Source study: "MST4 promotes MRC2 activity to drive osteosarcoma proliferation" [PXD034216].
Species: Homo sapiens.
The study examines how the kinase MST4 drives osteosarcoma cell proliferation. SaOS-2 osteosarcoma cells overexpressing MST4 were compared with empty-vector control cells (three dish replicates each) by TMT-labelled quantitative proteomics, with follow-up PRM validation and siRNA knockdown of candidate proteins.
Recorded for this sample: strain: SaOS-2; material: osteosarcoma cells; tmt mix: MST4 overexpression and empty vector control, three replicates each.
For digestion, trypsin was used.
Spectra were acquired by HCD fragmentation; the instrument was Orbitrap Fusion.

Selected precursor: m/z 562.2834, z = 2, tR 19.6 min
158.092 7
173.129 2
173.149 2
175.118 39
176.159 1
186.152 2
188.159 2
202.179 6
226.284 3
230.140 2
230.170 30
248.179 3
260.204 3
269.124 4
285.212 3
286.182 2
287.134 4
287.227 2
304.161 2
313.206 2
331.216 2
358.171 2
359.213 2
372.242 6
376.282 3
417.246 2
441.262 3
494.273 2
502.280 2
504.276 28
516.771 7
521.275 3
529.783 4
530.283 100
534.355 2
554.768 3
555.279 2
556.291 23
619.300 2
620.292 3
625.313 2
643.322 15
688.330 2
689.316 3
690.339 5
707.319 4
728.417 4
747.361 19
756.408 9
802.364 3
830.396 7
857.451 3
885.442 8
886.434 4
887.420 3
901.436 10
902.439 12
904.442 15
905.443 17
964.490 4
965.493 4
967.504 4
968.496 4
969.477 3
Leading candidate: [+229.1629]-GM[+15.9949]EGSLER, probability 0.95
Modifications: a TMT 6/10/11-plex tag on the N-terminus and oxidation on M2
Calculated mass: 1122.5542 Da
Error: -1.7 ppm
Explained intensity: 56%
Backbone bonds with an ion: 5 of 7
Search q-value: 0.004
Protein: Zinc finger protein 438 (ZNF438, Q7Z4V0)
Observed mass: 1122.552 Da
Fragment annotation: 175.12: y_1+ | 304.16: y_2+ | 417.25: y_3+ | 504.28: y_4+ | 690.34: y_6+ | 620.29: b_4+ | 707.32: b_5+ | 158.09: y_1-NH3+ | 287.13: y_2-NH3+ | 556.29: b_4-CH4SO+ | 643.32: b_5-CH4SO+ | 689.32: b_5-H2O+ | 756.41: b_6-CH4SO+ | 530.28: prec-CH4SO++ | 230.17: whole tag